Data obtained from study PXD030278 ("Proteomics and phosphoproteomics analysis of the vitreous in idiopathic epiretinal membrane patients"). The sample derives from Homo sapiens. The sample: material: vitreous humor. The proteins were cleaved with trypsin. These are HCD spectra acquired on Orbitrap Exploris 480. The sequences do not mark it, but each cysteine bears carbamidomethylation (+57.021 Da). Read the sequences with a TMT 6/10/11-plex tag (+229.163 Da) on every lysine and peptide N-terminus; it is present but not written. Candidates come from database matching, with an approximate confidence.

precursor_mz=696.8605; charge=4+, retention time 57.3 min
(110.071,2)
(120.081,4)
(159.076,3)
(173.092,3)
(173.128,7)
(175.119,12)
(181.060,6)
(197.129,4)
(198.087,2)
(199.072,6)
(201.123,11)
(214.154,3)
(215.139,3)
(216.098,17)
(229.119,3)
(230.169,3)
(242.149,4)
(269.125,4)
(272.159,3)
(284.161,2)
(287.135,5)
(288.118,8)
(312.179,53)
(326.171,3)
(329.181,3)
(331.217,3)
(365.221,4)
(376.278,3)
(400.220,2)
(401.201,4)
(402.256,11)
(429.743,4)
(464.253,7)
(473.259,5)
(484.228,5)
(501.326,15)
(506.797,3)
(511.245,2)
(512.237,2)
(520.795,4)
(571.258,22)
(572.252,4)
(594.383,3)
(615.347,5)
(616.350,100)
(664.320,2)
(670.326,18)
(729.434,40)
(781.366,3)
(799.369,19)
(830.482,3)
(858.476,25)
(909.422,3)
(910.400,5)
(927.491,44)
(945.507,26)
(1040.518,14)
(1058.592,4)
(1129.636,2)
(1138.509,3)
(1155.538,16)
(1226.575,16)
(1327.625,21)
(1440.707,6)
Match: TAVDLESLASQLTADLQEVSGDHR - 99%
Modifications: only the fixed ones
Chemical formula: C114[13C]4H195N32[15N]O44
Precursor mass error: -0.4 ppm
Share of listed intensity explained: 90%
Bond coverage: 20 of 23
Protein match: Retinol-binding protein 3 (RBP3, P10745)
Organism: Homo sapiens
Neutral mass: 2783.413 Da
Stretches of unproven order: S10-Q11, L16-Q17, G21-D22
Fragment annotation:
175.119	y1
312.179	y2
484.228	y4
571.258	y5
670.326	y6
799.369	y7
1040.518	y9
1155.538	y10
1226.575	y11
1327.625	y12
664.320	y12++
1440.707	y13
331.217	b1
402.256	b2
501.326	b3
616.350	b4
729.434	b5
858.476	b6
945.507	b7
1058.592	b8
1129.636	b9
781.366	y7-H2O
909.422	y8-H2O
910.400	y8-NH3
1138.509	y10-NH3
927.491	b7-H2O
830.482	a6
159.076	int AS
173.092	int TA
173.128	int SL-CO
197.129	int LT-H2O
198.087	int SQ-H2O
201.123	int SL
214.154	int QL-CO
215.139	int LT
216.098	int SQ
229.119	int DL
242.149	int QL
269.125	int ASQ-H2O
272.159	int SLA
287.135	int ASQ
288.118	int TAD
329.181	int SQL
400.220	int LASQ
401.201	int ESLA
110.071	imm. H
230.169	whole tag